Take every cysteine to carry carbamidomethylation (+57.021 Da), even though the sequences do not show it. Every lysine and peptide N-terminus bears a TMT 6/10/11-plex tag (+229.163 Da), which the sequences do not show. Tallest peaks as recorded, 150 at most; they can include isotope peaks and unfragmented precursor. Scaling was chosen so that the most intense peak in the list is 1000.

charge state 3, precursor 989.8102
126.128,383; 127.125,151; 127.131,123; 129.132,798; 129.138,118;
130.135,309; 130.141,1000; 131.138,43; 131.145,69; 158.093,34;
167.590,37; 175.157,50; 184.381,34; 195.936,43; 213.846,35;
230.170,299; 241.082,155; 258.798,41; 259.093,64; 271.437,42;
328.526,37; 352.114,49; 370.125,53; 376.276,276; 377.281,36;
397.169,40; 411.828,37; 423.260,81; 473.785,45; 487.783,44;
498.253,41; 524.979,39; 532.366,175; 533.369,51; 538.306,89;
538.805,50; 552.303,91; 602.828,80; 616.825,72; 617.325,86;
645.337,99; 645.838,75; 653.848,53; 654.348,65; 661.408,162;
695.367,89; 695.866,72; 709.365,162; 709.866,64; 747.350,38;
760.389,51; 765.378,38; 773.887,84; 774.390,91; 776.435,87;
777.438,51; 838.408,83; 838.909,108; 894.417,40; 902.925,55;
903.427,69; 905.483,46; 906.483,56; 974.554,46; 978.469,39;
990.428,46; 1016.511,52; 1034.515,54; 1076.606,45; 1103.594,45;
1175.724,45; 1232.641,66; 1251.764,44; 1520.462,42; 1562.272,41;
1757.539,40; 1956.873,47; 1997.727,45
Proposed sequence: KEEEEEGQEEEEEEDEGVK
How sure: 99%
Monoisotopic mass: 2966.3973 Da; Explained intensity: 78%; Backbone bonds with an ion: 15 of 18; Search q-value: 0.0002; Species: Mus musculus; Observed mass: 2966.409 Da; Order not fixed by the main ion series: K1-E3, G17-V18
Peak identities: 126.128 reporter ion | 127.125 reporter ion | 127.131 reporter ion | 129.132 reporter ion | 129.138 reporter ion | 130.135 reporter ion | 130.141 reporter ion | 131.138 reporter ion | 131.145 reporter ion | 230.170 cleaved tag | 241.082 internal EE-H2O | 259.093 internal EE | 376.276 y1 | 377.281 y1 13C | 423.260 b3^2 | 487.783 b4^2 | 532.366 y3 | 533.369 y3 13C | 552.303 b5^2 | 616.825 b6^2 | 617.325 b6^2 13C | 645.337 b7^2 | 645.838 b7^2 13C | 661.408 y4 | 709.365 b8^2 | 709.866 b8^2 13C | 765.378 b9-NH3^2 | 773.887 b9^2 | 774.390 b9^2 13C | 776.435 y5 | 777.438 y5 13C | 838.408 b10^2 | 838.909 b10^2 13C | 894.417 b11-NH3^2 | 902.925 b11^2 | 903.427 b11^2 13C | 905.483 y6 | 974.554 b4 | 1016.511 y7-H2O | 1034.515 y7 | 1103.594 b5 | 1232.641 b6

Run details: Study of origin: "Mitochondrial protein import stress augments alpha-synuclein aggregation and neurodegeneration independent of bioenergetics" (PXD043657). Taxonomy: Mus musculus. Conditions of this sample: material: spinal cord, Triton X-100 insoluble fraction; extract: 0.5% Triton X-100 insoluble fraction. Cleavage enzyme: trypsin. Mass spectrometer used: Orbitrap Fusion Lumos.